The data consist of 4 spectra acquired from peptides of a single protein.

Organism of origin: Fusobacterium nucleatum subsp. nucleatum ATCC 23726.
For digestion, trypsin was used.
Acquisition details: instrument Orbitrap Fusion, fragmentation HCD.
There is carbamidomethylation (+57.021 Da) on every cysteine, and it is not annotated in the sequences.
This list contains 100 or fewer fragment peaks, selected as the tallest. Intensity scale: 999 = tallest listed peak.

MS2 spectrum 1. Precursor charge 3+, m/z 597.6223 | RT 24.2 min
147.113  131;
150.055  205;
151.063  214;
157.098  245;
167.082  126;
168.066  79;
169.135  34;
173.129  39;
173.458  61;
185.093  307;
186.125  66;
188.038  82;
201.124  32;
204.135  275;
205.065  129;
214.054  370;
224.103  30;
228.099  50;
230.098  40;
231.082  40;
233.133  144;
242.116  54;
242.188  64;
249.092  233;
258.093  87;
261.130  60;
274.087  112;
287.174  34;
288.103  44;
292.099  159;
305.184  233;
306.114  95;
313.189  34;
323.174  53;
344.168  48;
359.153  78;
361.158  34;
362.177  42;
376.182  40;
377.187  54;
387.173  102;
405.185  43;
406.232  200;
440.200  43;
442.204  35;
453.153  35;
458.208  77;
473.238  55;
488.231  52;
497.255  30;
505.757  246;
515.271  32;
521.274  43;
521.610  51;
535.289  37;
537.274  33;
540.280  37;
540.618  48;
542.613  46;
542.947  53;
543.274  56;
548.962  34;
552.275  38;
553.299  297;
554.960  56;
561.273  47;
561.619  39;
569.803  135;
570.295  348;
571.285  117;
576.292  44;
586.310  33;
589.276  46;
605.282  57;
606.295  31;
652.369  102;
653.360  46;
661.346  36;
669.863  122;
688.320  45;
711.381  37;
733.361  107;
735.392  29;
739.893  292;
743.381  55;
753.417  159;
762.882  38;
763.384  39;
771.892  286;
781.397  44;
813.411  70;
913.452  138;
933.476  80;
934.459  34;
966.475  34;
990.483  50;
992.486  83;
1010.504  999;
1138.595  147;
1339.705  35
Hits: {"TM[Oxidation]GM[Oxidation]SLKPCTVFTTGK": "99%"}
Interpreted peaks: 147.113 y1 | 173.129 SL-CO internal | 185.093 b2-CH4SO | 186.125 y2-H2O | 201.124 SL internal | 204.135 y2 | 205.065 M[Oxidation]G internal | 230.098 PC-CO internal | 231.082 b2-H2O | 242.116 b3-CH4SO | 242.188 LK internal | 249.092 b2 | 258.093 PC internal | 274.087 GM[Oxidation]S-H2O internal | 287.174 y3-H2O | 288.103 b3-H2O | 292.099 GM[Oxidation]S internal | 305.184 y3 | 306.114 b3 | 361.158 CTV internal | 405.185 GM[Oxidation]SL internal | 406.232 y4 | 453.153 b4 | 458.208 PCTV internal | 505.757 y9^2 | 535.289 y5-H2O | 553.299 y5 | 569.803 y10^2 | 576.292 precursor-CH4SO^3 | 605.282 PCTVF internal | 652.369 y6 | 661.346 y12-NH3^2 | 669.863 y12^2 | 711.381 y13-CH4SO^2 | 739.893 y14-CH4SO^2 | 743.381 y13^2 | 753.417 y7 | 762.882 y14-H2O^2 | 763.384 y14-NH3^2 | 771.892 y14^2 | 913.452 y8 | 992.486 y9-H2O | 1010.504 y9 | 1138.595 y10

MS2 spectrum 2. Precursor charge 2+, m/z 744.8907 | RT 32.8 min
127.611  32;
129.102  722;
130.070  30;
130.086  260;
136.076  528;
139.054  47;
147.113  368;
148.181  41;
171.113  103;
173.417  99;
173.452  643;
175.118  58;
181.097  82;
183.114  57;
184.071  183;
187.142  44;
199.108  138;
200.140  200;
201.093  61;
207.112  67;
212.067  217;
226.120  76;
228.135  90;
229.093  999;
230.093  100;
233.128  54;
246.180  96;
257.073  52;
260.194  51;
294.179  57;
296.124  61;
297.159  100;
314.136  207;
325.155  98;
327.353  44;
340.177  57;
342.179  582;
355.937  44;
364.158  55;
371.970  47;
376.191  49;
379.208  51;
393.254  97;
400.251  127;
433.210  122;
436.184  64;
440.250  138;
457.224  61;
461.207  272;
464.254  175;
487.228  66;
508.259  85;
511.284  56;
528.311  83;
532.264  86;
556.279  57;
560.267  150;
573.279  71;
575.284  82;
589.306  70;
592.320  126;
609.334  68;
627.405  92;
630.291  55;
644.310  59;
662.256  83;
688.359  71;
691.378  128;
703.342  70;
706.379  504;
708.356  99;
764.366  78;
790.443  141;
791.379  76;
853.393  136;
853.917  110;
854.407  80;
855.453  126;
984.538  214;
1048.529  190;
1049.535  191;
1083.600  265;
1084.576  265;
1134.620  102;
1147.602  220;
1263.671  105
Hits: {"NNIVEEVVQGM[Oxidation]IK": "99%"}
Interpreted peaks: 129.102 y1-H2O | 130.086 y1-NH3 | 147.113 y1 | 212.067 b2-NH3 | 229.093 b2 | 260.194 y2 | 325.155 b3-NH3 | 342.179 b3 | 464.254 y4 | 528.311 y5-CH4SO | 575.284 y5-NH3 | 592.320 y5 | 691.378 y6 | 790.443 y7 | 984.538 y9-CH4SO | 1048.529 y9 | 1049.535 y9 13C | 1083.600 y10-CH4SO | 1147.602 y10

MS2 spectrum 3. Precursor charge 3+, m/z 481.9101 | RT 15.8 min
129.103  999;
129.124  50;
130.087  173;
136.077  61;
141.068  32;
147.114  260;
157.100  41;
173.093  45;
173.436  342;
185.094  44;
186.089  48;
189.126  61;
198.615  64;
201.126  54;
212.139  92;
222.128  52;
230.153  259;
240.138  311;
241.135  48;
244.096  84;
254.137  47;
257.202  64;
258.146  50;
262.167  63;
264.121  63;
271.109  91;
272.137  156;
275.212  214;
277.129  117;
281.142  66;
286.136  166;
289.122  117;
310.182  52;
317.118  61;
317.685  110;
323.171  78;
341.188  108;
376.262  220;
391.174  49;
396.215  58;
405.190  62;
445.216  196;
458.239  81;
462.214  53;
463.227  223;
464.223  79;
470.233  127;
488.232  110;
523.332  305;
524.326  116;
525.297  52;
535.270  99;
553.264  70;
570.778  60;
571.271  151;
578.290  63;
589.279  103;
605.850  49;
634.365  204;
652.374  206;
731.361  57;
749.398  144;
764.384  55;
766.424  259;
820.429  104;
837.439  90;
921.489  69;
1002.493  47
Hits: {"EKM[Oxidation]TTANEFTKK": "99%"}
Interpreted peaks: 129.103 y1-H2O | 130.087 y1-NH3 | 147.114 y1 | 230.153 a2 | 240.138 b2-H2O | 257.202 y2-H2O | 258.146 b2 | 262.167 y4^2 | 275.212 y2 | 317.685 y5-H2O^2 | 341.188 b3-CH4SO | 376.262 y3 | 405.190 b3 | 488.232 b4-H2O | 523.332 y4 | 589.279 b5-H2O | 634.365 y5-H2O | 652.374 y5 | 749.398 y6-NH3 | 766.424 y6 | 820.429 y7-NH3 | 837.439 y7 | 921.489 y8-NH3

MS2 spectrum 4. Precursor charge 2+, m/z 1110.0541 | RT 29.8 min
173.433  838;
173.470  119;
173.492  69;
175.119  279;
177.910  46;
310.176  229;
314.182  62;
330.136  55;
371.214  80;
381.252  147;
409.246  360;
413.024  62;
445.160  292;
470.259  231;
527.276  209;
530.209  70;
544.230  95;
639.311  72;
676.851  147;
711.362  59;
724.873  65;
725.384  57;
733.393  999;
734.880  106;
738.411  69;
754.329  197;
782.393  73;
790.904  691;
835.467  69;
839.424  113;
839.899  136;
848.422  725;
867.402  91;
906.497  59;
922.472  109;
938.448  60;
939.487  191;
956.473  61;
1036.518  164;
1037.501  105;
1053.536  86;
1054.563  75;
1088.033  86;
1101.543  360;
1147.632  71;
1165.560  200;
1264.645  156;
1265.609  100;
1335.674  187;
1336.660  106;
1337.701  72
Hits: {"[Gln->pyro-Glu]-QVVVDDDIAVENSTYTVGRR": "99%"}
Interpreted peaks: 175.119 y1 | 310.176 b3 | 371.214 y3-NH3 | 381.252 a4 | 409.246 b4 | 445.160 VDDD internal | 639.311 b6 | 676.851 y12^2 | 724.873 y13-NH3^2 | 733.393 y13^2 | 754.329 b7 | 782.393 y14-NH3^2 | 790.904 y14^2 | 839.424 y15-H2O^2 | 839.899 y15-NH3^2 | 848.422 y15^2 | 867.402 b8 | 922.472 y8-NH3 | 938.448 b9 | 939.487 y8 | 1036.518 y9-NH3 | 1037.501 b10 | 1053.536 y9 | 1101.543 precursor-NH3^2 | 1165.560 y10-NH3 | 1264.645 y11-NH3 | 1335.674 y12-NH3

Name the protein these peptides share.
phosphoenolpyruvate--glycerone phosphotransferase (dhaK, D5RCT7).

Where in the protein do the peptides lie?
NNIVEEVVQGMIK (9-21), QVVVDDDIAVENSTYTVGRR (129-148), TMGMSLKPCTVFTTGK (186-201), EKMTTANEFTKK (226-237).

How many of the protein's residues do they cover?
61/328 residues (19%).